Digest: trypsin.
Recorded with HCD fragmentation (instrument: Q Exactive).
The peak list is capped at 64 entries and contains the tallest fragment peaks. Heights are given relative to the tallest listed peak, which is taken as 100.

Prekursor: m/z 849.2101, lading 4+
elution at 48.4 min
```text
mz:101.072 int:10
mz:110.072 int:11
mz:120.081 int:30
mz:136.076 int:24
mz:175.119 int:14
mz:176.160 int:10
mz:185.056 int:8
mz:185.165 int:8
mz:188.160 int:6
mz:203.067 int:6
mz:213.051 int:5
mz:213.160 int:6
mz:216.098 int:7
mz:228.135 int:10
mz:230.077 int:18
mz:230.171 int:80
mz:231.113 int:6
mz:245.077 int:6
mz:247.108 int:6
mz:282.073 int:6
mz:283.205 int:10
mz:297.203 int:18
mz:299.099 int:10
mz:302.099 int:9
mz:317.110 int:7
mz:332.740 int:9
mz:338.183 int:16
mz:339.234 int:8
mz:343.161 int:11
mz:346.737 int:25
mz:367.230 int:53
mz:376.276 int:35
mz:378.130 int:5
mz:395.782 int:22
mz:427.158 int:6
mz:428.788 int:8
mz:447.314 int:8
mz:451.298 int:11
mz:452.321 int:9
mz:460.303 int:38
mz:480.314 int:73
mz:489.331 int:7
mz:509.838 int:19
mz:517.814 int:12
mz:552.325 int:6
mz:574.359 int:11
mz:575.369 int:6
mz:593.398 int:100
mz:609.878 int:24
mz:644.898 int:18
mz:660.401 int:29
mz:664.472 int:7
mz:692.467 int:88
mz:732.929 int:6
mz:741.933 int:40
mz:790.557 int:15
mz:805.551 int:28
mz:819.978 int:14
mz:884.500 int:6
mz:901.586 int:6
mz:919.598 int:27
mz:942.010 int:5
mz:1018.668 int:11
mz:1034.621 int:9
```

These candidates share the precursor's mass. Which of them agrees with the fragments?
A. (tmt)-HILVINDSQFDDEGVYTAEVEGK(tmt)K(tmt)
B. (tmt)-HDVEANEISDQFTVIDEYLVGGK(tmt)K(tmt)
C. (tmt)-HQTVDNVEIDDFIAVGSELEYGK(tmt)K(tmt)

A
Matched b and y fragment ions: 23 for A, 4 for B and 5 for C.

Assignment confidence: 0.99
Assignments:
- 593.398: b3
- 692.467: b4
- 230.171: intact tag
- 480.314: b2
- 367.230: b1
- 741.933: y9²⁺
- 460.303: b6²⁺
- 376.276: y1
- 120.081: immonium F
- 660.401: y8²⁺
- 805.551: b5
- 919.598: b6
- 346.737: b4²⁺
- 609.878: y7²⁺
- 136.076: immonium Y
- 395.782: y3²⁺
- 509.838: y5²⁺
- 297.203: b3²⁺
- 230.077: int. ND
- 790.557: y3
- 819.978: y11²⁺
- 517.814: b7²⁺
- 451.298: b6-H2O²⁺
- 574.359: y6²⁺
- 343.161: int. IND
- 110.072: immonium H
- 1018.668: y5
- 228.135: int. IN
- 299.099: int. NDS-H2O
- 101.072: immonium Q
- 452.321: a2
- 1034.621: b7
- 302.099: int. DEG
- 185.165: int. LV-CO
- 339.234: a1
- 185.056: int. DS-H2O
- 664.472: a4
- 317.110: int. NDS
- 216.098: int. SQ
- 203.067: int. DS
- 245.077: int. DE
- 884.500: y12²⁺
- 901.586: b6-H2O
- 732.929: y9-H2O²⁺
- 213.160: int. LV
- 552.325: b8-H2O²⁺
- 942.010: y13²⁺
- 378.130: int. FDD